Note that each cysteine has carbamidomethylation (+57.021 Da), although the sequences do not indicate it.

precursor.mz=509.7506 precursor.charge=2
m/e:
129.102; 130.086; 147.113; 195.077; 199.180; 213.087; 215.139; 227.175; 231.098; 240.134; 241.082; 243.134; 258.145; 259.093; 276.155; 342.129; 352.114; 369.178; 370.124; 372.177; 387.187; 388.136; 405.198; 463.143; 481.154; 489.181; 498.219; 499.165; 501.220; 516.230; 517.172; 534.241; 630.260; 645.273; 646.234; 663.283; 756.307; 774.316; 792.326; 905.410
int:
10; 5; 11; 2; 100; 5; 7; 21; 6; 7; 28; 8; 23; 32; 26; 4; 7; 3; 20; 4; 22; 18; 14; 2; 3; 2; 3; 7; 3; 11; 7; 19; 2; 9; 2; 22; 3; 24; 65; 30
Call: LLEEEEEK (0.99)
Observed mass: 1017.487 Da; Order not fixed by the main ion series: none
Peak labels: y1 147.113, y2 276.155, y3 405.198, y4 534.241, y5 663.283, y6 792.326, y7 905.410, b2 227.175, y1-H2O 129.102, y1-NH3 130.086, y2-H2O 258.145, y3-H2O 387.187, y4-H2O 516.230, y5-H2O 645.273, y6-H2O 774.316, a2 199.180, int. LE-CO 215.139, int. EE-CO 231.098, int. EE-H2O 241.082, int. LE 243.134, int. EE 259.093, int. EEE-H2O 370.124, int. LEE 372.177, int. EEE 388.136, int. LEEE 501.220

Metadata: Sample details: run type: standard. Precursors were fragmented using HCD. The peptides are synthetic standards.